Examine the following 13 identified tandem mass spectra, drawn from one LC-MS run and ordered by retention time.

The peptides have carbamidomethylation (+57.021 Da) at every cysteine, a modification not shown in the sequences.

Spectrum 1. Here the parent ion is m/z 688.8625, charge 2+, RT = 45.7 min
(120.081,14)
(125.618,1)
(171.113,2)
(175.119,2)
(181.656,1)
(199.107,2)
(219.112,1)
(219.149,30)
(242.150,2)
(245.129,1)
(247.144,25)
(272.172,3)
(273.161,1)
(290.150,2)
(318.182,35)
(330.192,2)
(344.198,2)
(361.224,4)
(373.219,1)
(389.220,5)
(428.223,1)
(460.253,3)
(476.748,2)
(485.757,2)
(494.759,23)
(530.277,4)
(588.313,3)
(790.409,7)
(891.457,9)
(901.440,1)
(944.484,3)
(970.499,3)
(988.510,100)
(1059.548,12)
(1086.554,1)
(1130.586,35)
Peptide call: FVAAPTTTQSTPR, secure, 99%
Chemical formula: C60H97N17O20 | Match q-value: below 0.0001 | Neutral mass: 1375.710 Da
What each peak is:
| m/z | ion |
|---|---|
| 120.081 | F immonium |
| 171.113 | int(VA) |
| 175.119 | y1 |
| 199.107 | int(PT) |
| 219.149 | a2 |
| 242.150 | int(VAA) |
| 247.144 | b2 |
| 272.172 | y2 |
| 318.182 | b3 |
| 361.224 | a4 |
| 373.219 | y3 |
| 389.220 | b4 |
| 460.253 | y4 |
| 485.757 | y9-H2O^2+ |
| 494.759 | y9^2+ |
| 530.277 | y10^2+ |
| 588.313 | y5 |
| 790.409 | y7 |
| 891.457 | y8 |
| 970.499 | y9-H2O |
| 988.510 | y9 |
| 1059.548 | y10 |
| 1130.586 | y11 |

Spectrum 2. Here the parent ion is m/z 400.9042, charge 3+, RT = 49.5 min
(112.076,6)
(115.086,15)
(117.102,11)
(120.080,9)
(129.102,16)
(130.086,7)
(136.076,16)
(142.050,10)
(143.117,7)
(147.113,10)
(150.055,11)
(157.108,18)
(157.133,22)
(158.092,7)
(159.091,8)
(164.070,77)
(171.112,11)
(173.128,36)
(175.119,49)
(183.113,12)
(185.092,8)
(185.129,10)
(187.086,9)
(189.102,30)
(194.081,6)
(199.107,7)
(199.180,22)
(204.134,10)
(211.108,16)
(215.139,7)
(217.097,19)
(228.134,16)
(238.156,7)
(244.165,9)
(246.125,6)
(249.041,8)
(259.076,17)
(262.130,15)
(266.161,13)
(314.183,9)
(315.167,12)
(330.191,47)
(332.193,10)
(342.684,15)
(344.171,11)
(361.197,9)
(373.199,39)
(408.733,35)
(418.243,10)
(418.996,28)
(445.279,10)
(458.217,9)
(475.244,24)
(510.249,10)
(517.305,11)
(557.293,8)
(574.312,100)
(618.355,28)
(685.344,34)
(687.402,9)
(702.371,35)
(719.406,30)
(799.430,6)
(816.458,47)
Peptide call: LASLPTTVKDR, secure, 99%
Chemical formula: C52H93N15O17 | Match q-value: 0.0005 | Neutral mass: 1199.691 Da
What each peak is:
| m/z | ion |
|---|---|
| 157.108 | y1-H2O |
| 157.133 | a2 |
| 158.092 | y1-NH3 |
| 175.119 | y1 |
| 185.129 | b2 |
| 244.165 | a3 |
| 408.733 | y7^2+ |
| 418.243 | y3 |
| 517.305 | y4 |
| 618.355 | y5 |
| 702.371 | y6-NH3 |
| 719.406 | y6 |
| 799.430 | y7-NH3 |
| 816.458 | y7 |

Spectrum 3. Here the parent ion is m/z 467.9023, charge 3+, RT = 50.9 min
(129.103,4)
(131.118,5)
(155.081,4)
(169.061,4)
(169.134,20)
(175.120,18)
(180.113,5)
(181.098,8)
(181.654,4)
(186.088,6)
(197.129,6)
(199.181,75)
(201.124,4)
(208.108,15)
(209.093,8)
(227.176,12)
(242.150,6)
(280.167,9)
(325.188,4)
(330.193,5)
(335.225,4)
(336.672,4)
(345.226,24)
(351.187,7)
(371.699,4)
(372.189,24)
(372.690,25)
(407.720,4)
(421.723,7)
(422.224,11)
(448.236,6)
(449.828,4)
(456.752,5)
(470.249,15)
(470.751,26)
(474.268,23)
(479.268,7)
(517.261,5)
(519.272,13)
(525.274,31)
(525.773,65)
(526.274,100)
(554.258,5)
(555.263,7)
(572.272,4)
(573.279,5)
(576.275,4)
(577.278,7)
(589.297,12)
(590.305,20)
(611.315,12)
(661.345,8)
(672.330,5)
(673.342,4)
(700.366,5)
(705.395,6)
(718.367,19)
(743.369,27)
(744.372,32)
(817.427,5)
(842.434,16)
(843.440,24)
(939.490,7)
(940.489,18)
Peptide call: GQEAAQVGAAACLR, probable, 90%
Chemical formula: C56H96N20O20S | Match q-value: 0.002 | Neutral mass: 1400.685 Da
What each peak is:
| m/z | ion |
|---|---|
| 169.061 | b2-NH3 |
| 175.120 | y1 |
| 186.088 | b2 |
| 448.236 | y3 |
| 519.272 | y4 |
| 573.279 | y5-NH3 |
| 590.305 | y5 |
| 661.345 | y6 |
| 718.367 | y7 |
| 817.427 | y8 |

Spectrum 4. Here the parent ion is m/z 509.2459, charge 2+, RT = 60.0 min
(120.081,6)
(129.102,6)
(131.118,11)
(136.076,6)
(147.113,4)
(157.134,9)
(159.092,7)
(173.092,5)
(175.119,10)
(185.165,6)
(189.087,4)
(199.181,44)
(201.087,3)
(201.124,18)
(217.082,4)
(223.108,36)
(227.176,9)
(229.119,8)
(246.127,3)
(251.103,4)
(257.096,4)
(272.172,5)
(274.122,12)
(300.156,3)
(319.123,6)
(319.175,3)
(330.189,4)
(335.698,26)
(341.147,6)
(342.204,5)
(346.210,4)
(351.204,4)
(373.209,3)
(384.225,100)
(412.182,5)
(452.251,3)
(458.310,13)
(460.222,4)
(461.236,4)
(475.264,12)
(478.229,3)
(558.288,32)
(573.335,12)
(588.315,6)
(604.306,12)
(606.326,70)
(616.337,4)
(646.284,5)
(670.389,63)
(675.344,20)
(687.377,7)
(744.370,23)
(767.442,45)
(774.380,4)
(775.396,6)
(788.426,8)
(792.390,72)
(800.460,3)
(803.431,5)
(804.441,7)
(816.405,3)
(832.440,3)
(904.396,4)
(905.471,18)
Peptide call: LCWPDQAK, probable, 90%
Chemical formula: C45H68N12O13S | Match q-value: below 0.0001 | Neutral mass: 1016.477 Da
What each peak is:
| m/z | ion |
|---|---|
| 129.102 | y1-H2O |
| 147.113 | y1 |
| 159.092 | W immonium |
| 201.124 | y2-NH3 |
| 246.127 | a2 |
| 274.122 | b2 |
| 346.210 | y3 |
| 461.236 | y4 |
| 558.288 | y5 |
| 744.370 | y6 |
| 904.396 | y7 |
Probably mixed in: SYPPDVLAR, charge 2, m/z 509.27; its peaks: y1 175.119, b2 251.103, y4 458.310, y5 573.335, y6 670.389, y7 767.442

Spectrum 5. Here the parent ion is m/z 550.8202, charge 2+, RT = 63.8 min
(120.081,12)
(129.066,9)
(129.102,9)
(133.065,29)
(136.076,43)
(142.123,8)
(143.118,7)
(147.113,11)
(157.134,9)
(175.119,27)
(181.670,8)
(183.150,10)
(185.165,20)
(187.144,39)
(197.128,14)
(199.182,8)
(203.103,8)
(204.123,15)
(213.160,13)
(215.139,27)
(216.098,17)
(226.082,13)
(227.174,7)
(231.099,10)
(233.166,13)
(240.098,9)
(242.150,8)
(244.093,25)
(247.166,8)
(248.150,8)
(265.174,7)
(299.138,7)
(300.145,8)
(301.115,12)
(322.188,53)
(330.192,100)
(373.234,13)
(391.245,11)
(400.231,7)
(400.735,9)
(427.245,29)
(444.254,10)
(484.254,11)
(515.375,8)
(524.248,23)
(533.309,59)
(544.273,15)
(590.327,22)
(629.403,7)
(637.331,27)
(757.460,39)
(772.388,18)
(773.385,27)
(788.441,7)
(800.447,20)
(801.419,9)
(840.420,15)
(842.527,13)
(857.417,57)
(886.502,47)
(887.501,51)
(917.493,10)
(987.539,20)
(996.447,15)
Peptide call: LTEGAANALLK, secure, 99%
Chemical formula: C48H85N13O16 | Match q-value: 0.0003 | Neutral mass: 1099.626 Da
What each peak is:
| m/z | ion |
|---|---|
| 129.102 | y1-H2O |
| 147.113 | y1 |
| 187.144 | a2 |
| 197.128 | b2-H2O |
| 215.139 | b2 |
| 629.403 | y6 |
| 757.460 | y8 |
| 886.502 | y9 |
| 887.501 | y9 isotope |
| 987.539 | y10 |
Probably mixed in: NEGYISDFR, charge 2, m/z 550.75; its peaks: y1 175.119, b2 244.093, b3 301.115, y2 322.188, y4 524.248, y5 637.331, y7 857.417

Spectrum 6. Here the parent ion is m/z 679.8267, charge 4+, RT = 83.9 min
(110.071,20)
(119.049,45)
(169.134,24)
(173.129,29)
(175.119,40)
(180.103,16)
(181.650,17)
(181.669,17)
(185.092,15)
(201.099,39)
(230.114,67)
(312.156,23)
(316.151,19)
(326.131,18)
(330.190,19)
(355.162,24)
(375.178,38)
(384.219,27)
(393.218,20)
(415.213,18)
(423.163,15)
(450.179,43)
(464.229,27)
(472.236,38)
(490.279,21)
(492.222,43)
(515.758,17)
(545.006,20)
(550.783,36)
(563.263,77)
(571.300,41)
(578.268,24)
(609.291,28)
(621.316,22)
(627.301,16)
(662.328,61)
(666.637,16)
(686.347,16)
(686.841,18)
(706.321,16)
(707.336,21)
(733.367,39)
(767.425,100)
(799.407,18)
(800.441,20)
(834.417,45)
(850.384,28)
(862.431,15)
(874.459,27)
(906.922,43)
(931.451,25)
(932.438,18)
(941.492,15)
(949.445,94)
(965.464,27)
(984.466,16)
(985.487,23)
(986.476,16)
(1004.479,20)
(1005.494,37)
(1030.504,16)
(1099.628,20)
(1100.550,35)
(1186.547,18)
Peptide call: PEQHPPITETTTGAASNGCPVVGHMK, probable, 90%
Chemical formula: C114H182N34O39S2 | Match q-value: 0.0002 | Neutral mass: 2715.278 Da
What each peak is:
| m/z | ion |
|---|---|
| 110.071 | H immonium |
| 230.114 | int(TGA) |
| 326.131 | int(GHM) |
| 355.162 | b3 |
| 384.219 | y7^2+ |
| 415.213 | y3 |
| 464.229 | y8^2+ |
| 472.236 | y4 |
| 490.279 | int(PVVGH) |
| 492.222 | b4 |
| 563.263 | y17^3+ |
| 571.300 | y5 |
| 621.316 | int(PVVGHM) |
| 767.425 | y7 |
| 799.407 | b7 |
| 984.466 | y9 |

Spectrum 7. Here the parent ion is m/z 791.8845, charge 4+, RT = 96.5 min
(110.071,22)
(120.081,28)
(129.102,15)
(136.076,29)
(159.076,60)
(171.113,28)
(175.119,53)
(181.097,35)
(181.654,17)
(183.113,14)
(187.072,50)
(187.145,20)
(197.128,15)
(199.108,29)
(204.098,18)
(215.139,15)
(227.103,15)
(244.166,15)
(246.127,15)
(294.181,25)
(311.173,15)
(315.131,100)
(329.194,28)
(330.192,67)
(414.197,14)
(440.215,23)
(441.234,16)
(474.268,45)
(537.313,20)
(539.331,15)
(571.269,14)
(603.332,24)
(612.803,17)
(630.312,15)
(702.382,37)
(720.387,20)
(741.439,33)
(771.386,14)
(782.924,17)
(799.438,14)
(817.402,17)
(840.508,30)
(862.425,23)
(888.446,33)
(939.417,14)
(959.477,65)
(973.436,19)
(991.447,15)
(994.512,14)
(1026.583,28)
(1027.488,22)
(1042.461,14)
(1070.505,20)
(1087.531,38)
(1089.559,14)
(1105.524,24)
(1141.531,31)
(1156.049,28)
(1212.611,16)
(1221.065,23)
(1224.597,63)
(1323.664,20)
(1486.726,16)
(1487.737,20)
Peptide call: DAQVPTIETGVGNCHVYVHQAADLDVAER, secure, 99%
Chemical formula: C134H210N40O47S | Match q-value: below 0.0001 | Neutral mass: 3163.509 Da
What each peak is:
| m/z | ion |
|---|---|
| 110.071 | H immonium |
| 136.076 | Y immonium |
| 159.076 | a2 |
| 171.113 | int(VA) |
| 175.119 | y1 |
| 181.097 | int(PT-H2O) |
| 187.072 | b2 |
| 187.145 | int(TI-CO) |
| 197.128 | int(VP) |
| 199.108 | int(PT) |
| 215.139 | int(TI) |
| 315.131 | b3 |
| 414.197 | b4 |
| 441.234 | int(PTIE) |
| 474.268 | y4 |
| 612.803 | y11^2+ |
| 702.382 | y6 |
| 817.402 | y7 |
| 888.446 | y8 |
| 959.477 | y9 |
| 1027.488 | y18^2+ |
| 1070.505 | y10-NH3 |
| 1087.531 | y10 |
| 1105.524 | y20^2+ |
| 1156.049 | y21^2+ |
| 1224.597 | y11 |
| 1323.664 | y12 |
| 1486.726 | y13 |
| 1487.737 | y13 isotope |

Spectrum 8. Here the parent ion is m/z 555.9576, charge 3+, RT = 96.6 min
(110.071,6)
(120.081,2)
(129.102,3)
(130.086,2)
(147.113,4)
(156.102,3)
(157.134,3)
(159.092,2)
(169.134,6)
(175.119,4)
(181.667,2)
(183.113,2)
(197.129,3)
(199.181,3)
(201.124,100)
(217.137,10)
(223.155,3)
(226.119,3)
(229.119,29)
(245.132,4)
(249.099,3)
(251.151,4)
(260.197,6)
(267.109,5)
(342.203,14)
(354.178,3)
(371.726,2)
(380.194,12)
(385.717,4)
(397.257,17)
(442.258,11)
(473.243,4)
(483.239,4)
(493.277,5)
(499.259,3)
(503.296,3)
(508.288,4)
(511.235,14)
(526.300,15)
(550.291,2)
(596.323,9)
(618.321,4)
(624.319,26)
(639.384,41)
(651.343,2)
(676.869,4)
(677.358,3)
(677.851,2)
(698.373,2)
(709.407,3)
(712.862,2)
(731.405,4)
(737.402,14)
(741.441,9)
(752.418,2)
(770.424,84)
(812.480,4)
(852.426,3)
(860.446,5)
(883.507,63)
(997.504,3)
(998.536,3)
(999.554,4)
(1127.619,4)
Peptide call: QLADLQHELDSLQR, probable, 90%
Chemical formula: C70H116N22O25 | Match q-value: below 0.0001 | Neutral mass: 1664.851 Da
What each peak is:
| m/z | ion |
|---|---|
| 110.071 | H immonium |
| 175.119 | y1 |
| 499.259 | y8^2+ |
| 503.296 | y4 |
| 618.321 | y5 |
| 651.343 | b6-H2O |
| 712.862 | y12^2+ |
| 731.405 | y6 |
| 860.446 | y7 |
| 997.504 | y8 |
Probably mixed in: DIIMLEHIK, charge 2, m/z 556.31; its peaks: y1 147.113, b2 229.119, y2 260.197, b3 342.203, y3 397.257, b4 473.243, y4 526.300, y5 639.384, y6 770.424, b7 852.426, y7 883.507

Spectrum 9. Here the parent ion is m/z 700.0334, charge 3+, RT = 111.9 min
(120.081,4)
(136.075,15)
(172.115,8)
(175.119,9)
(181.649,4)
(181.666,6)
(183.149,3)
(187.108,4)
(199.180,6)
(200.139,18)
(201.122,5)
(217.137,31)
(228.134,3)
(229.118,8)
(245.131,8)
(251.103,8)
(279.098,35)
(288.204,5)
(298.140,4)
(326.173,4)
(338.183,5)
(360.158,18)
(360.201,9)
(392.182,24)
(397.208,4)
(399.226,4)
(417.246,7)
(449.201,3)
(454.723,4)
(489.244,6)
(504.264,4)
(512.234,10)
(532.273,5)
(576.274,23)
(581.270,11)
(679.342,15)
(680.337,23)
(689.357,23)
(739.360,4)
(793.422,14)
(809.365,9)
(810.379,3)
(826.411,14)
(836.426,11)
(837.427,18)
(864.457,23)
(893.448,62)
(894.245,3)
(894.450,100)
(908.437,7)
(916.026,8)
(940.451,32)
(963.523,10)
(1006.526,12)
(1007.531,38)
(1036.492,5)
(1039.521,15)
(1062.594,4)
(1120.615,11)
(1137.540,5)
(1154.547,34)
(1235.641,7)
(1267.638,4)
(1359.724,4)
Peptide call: NLPIDGEPAEVVALVNEYR, secure, 99%
Chemical formula: C93H148N24O31 | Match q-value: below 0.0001 | Neutral mass: 2097.078 Da
What each peak is:
| m/z | ion |
|---|---|
| 136.075 | Y immonium |
| 175.119 | y1 |
| 200.139 | a2 |
| 228.134 | b2 |
| 338.183 | y2 |
| 397.208 | y6^2+ |
| 581.270 | y4 |
| 680.337 | y5 |
| 739.360 | b7 |
| 793.422 | y6 |
| 864.457 | y7 |
| 963.523 | y8 |
| 1036.492 | b10 |
| 1062.594 | y9 |
| 1359.724 | y12 |
Probably mixed in: MLDVNFFDELR, charge 2, m/z 699.84; its peaks: b2 245.131, y2 288.204, b3 360.158, y3 417.246, y4 532.273, y5 679.342, y6 826.411, y7 940.451, y8 1039.521, y9 1154.547, y10 1267.638

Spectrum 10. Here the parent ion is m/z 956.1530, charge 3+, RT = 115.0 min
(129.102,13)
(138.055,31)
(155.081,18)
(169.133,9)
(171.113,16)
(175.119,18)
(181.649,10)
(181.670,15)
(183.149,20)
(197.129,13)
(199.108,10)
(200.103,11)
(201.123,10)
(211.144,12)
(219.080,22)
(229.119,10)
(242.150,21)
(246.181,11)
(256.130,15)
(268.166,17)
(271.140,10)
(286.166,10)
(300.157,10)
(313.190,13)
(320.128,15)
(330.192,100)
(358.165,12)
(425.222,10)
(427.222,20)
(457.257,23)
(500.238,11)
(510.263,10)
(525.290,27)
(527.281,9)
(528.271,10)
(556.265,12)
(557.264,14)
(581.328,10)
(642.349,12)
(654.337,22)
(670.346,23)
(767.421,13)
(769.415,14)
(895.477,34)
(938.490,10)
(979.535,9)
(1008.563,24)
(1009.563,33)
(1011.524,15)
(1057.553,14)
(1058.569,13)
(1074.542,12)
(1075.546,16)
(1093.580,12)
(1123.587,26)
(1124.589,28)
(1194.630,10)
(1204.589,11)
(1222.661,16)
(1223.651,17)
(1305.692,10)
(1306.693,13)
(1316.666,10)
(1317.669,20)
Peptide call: AM[+15.9949]TPISQTPGLLAEAM[+15.9949]VDLGAIEHNVR, probable, 90%
Chemical formula: C122H204N34O41S2 | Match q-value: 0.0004 | Neutral mass: 2865.437 Da
What each peak is:
| m/z | ion |
|---|---|
| 155.081 | b2-CH4SO |
| 175.119 | y1 |
| 219.080 | b2 |
| 242.150 | int(LGA) |
| 256.130 | b3-CH4SO |
| 268.166 | int(PGL) |
| 320.128 | b3 |
| 525.290 | y4 |
| 527.281 | int(PISQT) |
| 581.328 | int(PGLLAE) |
| 654.337 | y5 |
| 767.421 | y6 |
| 895.477 | y8 |
| 1008.563 | y9 |
| 1123.587 | y10 |
| 1124.589 | y10 isotope |
| 1222.661 | y11 |
| 1305.692 | y12-CH4SO |
| 1306.693 | y12-CH4SO isotope |

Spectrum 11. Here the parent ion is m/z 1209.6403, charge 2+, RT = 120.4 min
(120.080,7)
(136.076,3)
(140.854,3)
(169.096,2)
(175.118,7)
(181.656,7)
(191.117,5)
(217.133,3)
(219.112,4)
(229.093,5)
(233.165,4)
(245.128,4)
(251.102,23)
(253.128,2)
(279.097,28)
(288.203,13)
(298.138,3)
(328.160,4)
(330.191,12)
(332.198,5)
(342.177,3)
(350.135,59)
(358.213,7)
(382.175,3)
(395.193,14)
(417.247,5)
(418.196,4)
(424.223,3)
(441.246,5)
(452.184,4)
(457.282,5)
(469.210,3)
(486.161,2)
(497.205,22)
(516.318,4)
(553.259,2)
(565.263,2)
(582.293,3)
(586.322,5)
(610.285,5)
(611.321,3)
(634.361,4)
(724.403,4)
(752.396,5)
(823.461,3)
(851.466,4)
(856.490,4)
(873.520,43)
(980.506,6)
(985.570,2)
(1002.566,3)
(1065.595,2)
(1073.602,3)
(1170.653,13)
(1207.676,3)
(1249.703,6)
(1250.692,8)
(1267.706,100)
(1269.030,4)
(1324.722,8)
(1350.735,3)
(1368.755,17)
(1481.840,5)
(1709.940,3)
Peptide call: DYAFIVNNLTPPAEPFLVELR, secure, 99%
Chemical formula: C114H172N26O32 | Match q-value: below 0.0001 | Neutral mass: 2417.266 Da
What each peak is:
| m/z | ion |
|---|---|
| 120.080 | F immonium |
| 136.076 | Y immonium |
| 169.096 | int(PA) |
| 175.118 | y1 |
| 191.117 | int(AF-CO) |
| 217.133 | int(PF-CO) |
| 219.112 | int(AF) |
| 229.093 | int(NN) |
| 245.128 | int(PF) |
| 251.102 | a2 |
| 279.097 | b2 |
| 288.203 | y2 |
| 298.138 | int(PAE) |
| 328.160 | int(VNN) |
| 332.198 | int(AFI) |
| 342.177 | int(NNL) |
| 350.135 | b3 |
| 358.213 | int(PFL) |
| 382.175 | int(YAF) |
| 395.193 | int(PPAE) |
| 417.247 | y3 |
| 441.246 | int(IVNN) |
| 457.282 | int(PFLV) |
| 469.210 | a4 |
| 497.205 | b4 |
| 516.318 | y4 |
| 582.293 | a5 |
| 586.322 | int(PFLVE) |
| 610.285 | b5 |
| 634.361 | y11^2+ |
| 856.490 | y7-NH3 |
| 873.520 | y7 |
| 1002.566 | y8 |
| 1073.602 | y9 |
| 1170.653 | y10 |
| 1249.703 | y11-H2O |
| 1250.692 | y11-NH3 |
| 1267.706 | y11 |
| 1350.735 | y12-H2O |
| 1368.755 | y12 |
| 1481.840 | y13 |
| 1709.940 | y15 |

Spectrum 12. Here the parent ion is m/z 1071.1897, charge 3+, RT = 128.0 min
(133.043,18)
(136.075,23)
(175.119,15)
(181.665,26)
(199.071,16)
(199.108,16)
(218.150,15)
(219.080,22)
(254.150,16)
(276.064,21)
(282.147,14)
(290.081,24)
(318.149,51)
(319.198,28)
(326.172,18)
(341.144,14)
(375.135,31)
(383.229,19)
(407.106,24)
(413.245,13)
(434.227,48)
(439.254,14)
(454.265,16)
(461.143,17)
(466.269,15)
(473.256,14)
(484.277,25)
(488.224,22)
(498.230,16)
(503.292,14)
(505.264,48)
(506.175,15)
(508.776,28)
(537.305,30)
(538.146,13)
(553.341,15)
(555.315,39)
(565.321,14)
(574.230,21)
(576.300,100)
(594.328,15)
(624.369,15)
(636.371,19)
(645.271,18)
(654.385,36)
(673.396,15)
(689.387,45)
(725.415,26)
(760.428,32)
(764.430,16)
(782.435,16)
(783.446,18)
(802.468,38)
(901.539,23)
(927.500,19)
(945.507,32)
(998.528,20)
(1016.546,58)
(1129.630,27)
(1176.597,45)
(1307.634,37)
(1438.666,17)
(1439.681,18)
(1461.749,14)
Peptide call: TPTIAAVAGYALGGGCELAMMCDVLIAADTAK, secure, 99%
Chemical formula: C137H227N35O45S4 | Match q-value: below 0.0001 | Neutral mass: 3210.547 Da
What each peak is:
| m/z | ion |
|---|---|
| 133.043 | C(cam) immonium |
| 136.075 | Y immonium |
| 199.108 | b2 |
| 218.150 | y2 |
| 276.064 | int(CD) |
| 282.147 | b3-H2O |
| 290.081 | int(CE) |
| 319.198 | y3 |
| 375.135 | int(CDV) |
| 383.229 | int(PTIA) |
| 407.106 | int(MCD) |
| 413.245 | b4 |
| 434.227 | y4 |
| 454.265 | int(PTIAA) |
| 466.269 | b5-H2O |
| 484.277 | b5 |
| 505.264 | y5 |
| 506.175 | int(MCDV) |
| 537.305 | b6-H2O |
| 538.146 | int(MMCD) |
| 555.315 | b6 |
| 576.300 | y6 |
| 636.371 | b7-H2O |
| 654.385 | b7 |
| 689.387 | y7 |
| 725.415 | b8 |
| 764.430 | b9-H2O |
| 782.435 | b9 |
| 802.468 | y8 |
| 901.539 | y9 |
| 927.500 | b10-H2O |
| 945.507 | b10 |
| 998.528 | b11-H2O |
| 1016.546 | b11 |
| 1129.630 | b12 |
| 1176.597 | y11 |
| 1307.634 | y12 |
| 1438.666 | y13 |
| 1439.681 | y13 isotope |

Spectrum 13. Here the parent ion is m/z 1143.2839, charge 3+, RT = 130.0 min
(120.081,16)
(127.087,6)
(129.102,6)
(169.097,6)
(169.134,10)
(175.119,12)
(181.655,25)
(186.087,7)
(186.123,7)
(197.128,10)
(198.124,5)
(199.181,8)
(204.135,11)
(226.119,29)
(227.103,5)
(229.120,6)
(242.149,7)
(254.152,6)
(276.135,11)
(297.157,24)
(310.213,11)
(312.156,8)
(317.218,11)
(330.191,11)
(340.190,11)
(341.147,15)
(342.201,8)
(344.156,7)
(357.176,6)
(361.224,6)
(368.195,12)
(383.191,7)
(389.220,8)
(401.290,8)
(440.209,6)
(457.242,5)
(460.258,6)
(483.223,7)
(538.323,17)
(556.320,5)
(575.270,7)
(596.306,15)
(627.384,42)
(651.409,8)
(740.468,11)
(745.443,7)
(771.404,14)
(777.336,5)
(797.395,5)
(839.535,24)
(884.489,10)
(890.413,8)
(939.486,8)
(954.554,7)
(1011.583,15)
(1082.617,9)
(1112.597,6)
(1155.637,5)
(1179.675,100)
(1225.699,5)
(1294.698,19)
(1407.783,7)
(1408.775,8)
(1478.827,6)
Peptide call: AGFIADPVILDLIEADPQAALDPAGDVLPELIR, secure, 99%
Chemical formula: C156H251N37O49 | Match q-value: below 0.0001 | Neutral mass: 3426.830 Da
What each peak is:
| m/z | ion |
|---|---|
| 120.081 | F immonium |
| 169.097 | int(PA) |
| 169.134 | int(PV-CO) |
| 175.119 | y1 |
| 197.128 | int(PV) |
| 198.124 | int(PQ-CO) |
| 226.119 | int(PQ) |
| 227.103 | int(PE) |
| 229.120 | int(LD) |
| 276.135 | b3 |
| 297.157 | int(PQA) |
| 310.213 | int(PVI) |
| 312.156 | int(DPV) |
| 341.147 | int(DPQ) |
| 342.201 | int(ILD) |
| 361.224 | a4 |
| 368.195 | int(PQAA) |
| 383.191 | int(ADPV) |
| 389.220 | b4 |
| 401.290 | y3 |
| 460.258 | b5 |
| 538.323 | int(PVILD) |
| 596.306 | int(PQAALD) |
| 627.384 | y5 |
| 651.409 | int(PVILDL) |
| 740.468 | y6 |
| 771.404 | b8 |
| 839.535 | y7 |
| 884.489 | b9 |
| 954.554 | y8 |
| 1011.583 | y9 |
| 1082.617 | y10 |
| 1112.597 | b11 |
| 1179.675 | y11 |
| 1225.699 | b12 |
| 1294.698 | y12 |
| 1407.783 | y13 |
| 1408.775 | y13 isotope |
| 1478.827 | y14 |

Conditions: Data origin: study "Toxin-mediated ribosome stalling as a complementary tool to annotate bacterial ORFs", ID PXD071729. This one is from Mycobacterium tuberculosis H37Rv. The digest was prepared with trypsin. Instrument | Orbitrap Eclipse.